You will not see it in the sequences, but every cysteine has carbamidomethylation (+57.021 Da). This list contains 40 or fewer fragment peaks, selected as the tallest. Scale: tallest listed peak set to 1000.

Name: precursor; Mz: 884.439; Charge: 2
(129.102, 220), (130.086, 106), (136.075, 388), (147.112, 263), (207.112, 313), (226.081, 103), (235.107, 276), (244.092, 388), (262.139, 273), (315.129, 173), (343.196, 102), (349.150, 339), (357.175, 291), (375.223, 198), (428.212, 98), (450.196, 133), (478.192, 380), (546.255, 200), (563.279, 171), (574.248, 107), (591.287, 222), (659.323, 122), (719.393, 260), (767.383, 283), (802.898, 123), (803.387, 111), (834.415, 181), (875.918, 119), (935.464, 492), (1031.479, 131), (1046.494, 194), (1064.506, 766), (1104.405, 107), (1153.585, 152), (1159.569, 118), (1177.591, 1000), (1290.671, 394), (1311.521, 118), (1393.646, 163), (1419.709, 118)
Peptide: YANELLETDKTDLDK (0.99)
Modified residues: none
Intensity explained: 75%
Source protein: GRIP and coiled-coil domain-containing protein 2-like (LOC116301995, A0A6P8IJG5)
Residues: 2135-2149
Precursor neutral mass: 1766.863 Da
Ion assignments: [(129.102, "y1-H2O"), (130.086, "y1-NH3"), (136.075, "imm Y"), (147.112, "y1"), (207.112, "a2"), (226.081, "int NE-H2O"), (235.107, "b2"), (244.092, "int NE"), (262.139, "y2"), (315.129, "int ANE"), (349.150, "b3"), (357.175, "int NEL"), (375.223, "y3"), (428.212, "int ANEL"), (450.196, "a4"), (478.192, "b4"), (574.248, "b5-NH3"), (719.393, "y6"), (767.383, "y13++"), (802.898, "y14++"), (834.415, "y7"), (875.918, "parent-NH3++"), (935.464, "y8"), (1046.494, "y9-H2O"), (1064.506, "y9"), (1159.569, "b10-H2O"), (1290.671, "y11"), (1393.646, "b12"), (1419.709, "y12")]

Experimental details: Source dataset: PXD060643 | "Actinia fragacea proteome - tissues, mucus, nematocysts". The sample derives from Actinia fragacea. Conditions of this sample: material: nematocysts; extract: SDT buffer protein extract, trypsin digest. The enzyme used for digestion was trypsin. Data were collected on Q Exactive HF.